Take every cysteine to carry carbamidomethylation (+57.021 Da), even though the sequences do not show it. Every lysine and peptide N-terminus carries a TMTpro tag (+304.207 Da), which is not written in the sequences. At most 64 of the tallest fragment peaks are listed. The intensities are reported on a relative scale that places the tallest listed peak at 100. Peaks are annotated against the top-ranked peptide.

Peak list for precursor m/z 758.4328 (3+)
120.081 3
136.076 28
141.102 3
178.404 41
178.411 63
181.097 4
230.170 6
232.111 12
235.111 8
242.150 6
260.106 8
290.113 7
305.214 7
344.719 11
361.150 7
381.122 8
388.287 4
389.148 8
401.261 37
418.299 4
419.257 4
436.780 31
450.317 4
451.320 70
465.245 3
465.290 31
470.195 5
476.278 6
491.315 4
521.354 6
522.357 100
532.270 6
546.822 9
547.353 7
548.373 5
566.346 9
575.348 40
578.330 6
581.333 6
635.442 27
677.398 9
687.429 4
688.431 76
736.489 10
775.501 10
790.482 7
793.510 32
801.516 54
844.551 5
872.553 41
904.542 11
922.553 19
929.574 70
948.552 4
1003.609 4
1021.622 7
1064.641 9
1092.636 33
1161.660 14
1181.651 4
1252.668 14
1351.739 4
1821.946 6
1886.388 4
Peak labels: y1 = 451.32, y2 = 522.36, y3 = 635.44, y4 = 736.49, y5 = 793.51, y6 = 922.55, y7 = 1021.62, y8 = 1181.65, b1 = 419.26, b2 = 476.28, b3 = 575.35, b4 = 688.43, b5 = 801.52, b6 = 872.55, b7 = 929.57, b8 = 1092.64, b9 = 1252.67, b10 = 1351.74, y5-18 = 775.50, y6-18 = 904.54, y7-18 = 1003.61, a3 = 547.35, a8 = 1064.64, internal CV-28 = 232.11, internal IAG = 242.15, internal CV = 260.11, internal GYC = 381.12, internal CVE = 389.15, imm. Y = 136.08, whole tag = 305.21
Match: NGVIIAGYCVEGTLAK - 99%
Mods: only the fixed ones
Elemental formula: C89[13C]14H171N21[15N]4O29S
Calculated monoisotopic mass: 2272.2746 Da
Mass error: +0.9 ppm
Measured neutral mass: 2272.277 Da
Order not fixed by the main ion series: none

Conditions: Sampled organism(s): Homo sapiens. Experimental condition: strain: HCT116; material: cell lysate; extract: soluble fraction after 48-58 °C heat gradient; multiplexed treatments: water control, O-acetyl-ADP-ribose, ADP-ribose, nicotinamide, NAD, AMP (1 mM each). Cleaved with trypsin. Instrument used: Orbitrap Fusion Lumos. Fragmentation used: HCD.